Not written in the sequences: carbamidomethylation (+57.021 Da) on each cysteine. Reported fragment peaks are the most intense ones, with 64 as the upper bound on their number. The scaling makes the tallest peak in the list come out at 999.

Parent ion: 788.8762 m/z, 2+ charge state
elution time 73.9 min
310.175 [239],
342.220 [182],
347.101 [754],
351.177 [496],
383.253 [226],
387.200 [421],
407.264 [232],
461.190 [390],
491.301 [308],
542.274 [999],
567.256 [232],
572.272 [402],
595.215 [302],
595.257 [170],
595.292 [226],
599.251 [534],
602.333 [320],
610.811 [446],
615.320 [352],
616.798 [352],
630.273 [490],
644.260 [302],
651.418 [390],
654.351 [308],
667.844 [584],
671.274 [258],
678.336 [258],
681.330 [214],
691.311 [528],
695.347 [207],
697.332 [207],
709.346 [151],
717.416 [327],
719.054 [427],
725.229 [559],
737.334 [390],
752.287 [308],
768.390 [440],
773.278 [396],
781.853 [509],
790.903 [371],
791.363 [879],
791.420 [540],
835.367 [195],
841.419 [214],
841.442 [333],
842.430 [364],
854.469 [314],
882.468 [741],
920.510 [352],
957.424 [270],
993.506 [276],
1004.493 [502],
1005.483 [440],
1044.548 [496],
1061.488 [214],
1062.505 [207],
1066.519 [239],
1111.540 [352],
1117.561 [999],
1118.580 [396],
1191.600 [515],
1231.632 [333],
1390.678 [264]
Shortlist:
1) DACLLYFQQFSGK (highly likely)
Share of listed intensity explained: 11% | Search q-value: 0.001 | Neutral mass: 1575.738 Da | Stretches of unproven order: D1-A2, F7-K13
Annotation:
347.101 b3
841.419 y7
1004.493 y8
1117.561 y9
1390.678 y11

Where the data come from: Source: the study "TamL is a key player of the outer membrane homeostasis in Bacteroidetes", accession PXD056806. The sample under study is from Flavobacterium johnsoniae. The digesting enzyme was trypsin. Mass spectrometer: timsTOF Pro.